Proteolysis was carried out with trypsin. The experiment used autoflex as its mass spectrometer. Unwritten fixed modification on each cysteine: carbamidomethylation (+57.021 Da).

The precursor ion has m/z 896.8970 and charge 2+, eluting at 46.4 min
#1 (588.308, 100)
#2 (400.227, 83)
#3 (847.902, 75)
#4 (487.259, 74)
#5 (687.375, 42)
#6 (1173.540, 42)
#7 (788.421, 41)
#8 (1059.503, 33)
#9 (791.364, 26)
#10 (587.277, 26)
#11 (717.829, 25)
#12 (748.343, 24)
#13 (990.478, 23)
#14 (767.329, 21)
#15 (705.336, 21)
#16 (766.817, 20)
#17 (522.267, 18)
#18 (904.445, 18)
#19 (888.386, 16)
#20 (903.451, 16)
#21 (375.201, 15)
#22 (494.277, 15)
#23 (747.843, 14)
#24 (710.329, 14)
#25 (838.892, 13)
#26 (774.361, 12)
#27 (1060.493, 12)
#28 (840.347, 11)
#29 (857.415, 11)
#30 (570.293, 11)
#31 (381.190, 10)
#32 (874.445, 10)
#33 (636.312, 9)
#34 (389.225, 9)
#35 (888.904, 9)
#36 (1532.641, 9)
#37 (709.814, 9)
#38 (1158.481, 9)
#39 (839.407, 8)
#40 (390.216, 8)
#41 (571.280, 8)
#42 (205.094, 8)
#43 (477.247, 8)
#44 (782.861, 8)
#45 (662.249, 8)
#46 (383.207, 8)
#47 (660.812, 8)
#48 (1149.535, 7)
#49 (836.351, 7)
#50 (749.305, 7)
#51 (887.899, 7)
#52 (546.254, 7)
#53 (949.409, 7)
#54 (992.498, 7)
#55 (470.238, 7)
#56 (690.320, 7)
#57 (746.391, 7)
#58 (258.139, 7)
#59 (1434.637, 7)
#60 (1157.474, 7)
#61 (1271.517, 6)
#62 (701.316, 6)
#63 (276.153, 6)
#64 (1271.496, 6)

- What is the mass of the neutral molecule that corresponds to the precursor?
  Mass (neutral) 1791.779 Da, computed as (m/z − 1.00728) × 2.

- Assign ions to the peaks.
  FG internal (205.094); b4 (375.201); y3-NH3 (383.207); y3 (400.227); y4-NH3 (470.238); y4 (487.259); a5 (494.277); b5 (522.267); y5-H2O (570.293); y5-NH3 (571.280); y11-H3PO4++ (587.277); y5 (588.308); b6 (636.312); y12-H3PO4++ (660.812); y6 (687.375); b7-H3PO4 (705.336); y14-H3PO4++ (717.829); y14++ (766.817); y7 (788.421); y15-H3PO4++ (791.364); y15++ (840.347); prec-H3PO4++ (847.902); prec-H2O++ (887.899); prec-NH3++ (888.386); y8 (903.451); y9 (990.478); y10-H3PO4 (1059.503); y10 (1157.474); y10 13C (1158.481); y11-H3PO4 (1173.540); y11 (1271.517); y14-H3PO4 (1434.637); y14 (1532.641)

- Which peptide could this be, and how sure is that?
  LFGGFNS(ph)SDTVTSPQR - high

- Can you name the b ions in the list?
  b4, b5 and b6.

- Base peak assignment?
  The peak at m/z 588.308 belongs to y5, i.e. the last 5 residues (TSPQR), charge 1+.